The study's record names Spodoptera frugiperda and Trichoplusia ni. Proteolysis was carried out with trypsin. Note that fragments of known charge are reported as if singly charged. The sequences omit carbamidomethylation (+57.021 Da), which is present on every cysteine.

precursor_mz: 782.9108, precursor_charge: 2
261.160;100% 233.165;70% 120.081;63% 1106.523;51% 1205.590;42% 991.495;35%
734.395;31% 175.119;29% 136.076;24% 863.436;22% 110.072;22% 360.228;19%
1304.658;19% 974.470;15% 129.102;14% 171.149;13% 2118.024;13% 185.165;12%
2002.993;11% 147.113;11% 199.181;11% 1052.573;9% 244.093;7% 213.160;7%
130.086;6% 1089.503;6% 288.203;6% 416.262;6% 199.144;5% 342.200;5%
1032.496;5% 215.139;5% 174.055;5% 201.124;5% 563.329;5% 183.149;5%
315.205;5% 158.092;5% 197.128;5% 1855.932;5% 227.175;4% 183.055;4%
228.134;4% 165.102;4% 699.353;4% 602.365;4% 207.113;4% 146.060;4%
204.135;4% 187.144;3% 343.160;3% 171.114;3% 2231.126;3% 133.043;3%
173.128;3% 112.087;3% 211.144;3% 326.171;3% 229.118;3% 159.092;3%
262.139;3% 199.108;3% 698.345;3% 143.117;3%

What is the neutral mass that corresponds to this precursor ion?
Mass (neutral) 1563.807 Da, computed as (m/z − 1.00728) × 2.

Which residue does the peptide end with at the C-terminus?
Residue: arginine (R).

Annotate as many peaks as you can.
112.087 [R-NH3 immonium], 120.081 [F immonium], 158.092 [y1-NH3], 171.149 [VV-CO internal], 175.119 [y1], 185.165 [LV-CO internal], 199.144 [VV internal], 213.160 [LV internal], 233.165 [a2], 244.093 [DQ internal], 261.160 [b2], 288.203 [y2], 343.160 [VDQ internal], 360.228 [b3], 416.262 [y3], 563.329 [y4], 734.395 [y6], 863.436 [y7], 974.470 [y8-NH3], 991.495 [y8], 1089.503 [y9-NH3], 1106.523 [y9], 1205.590 [y10], 1304.658 [y11]

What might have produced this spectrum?
1. FLVVDQEGNFQLR, near certain, 99%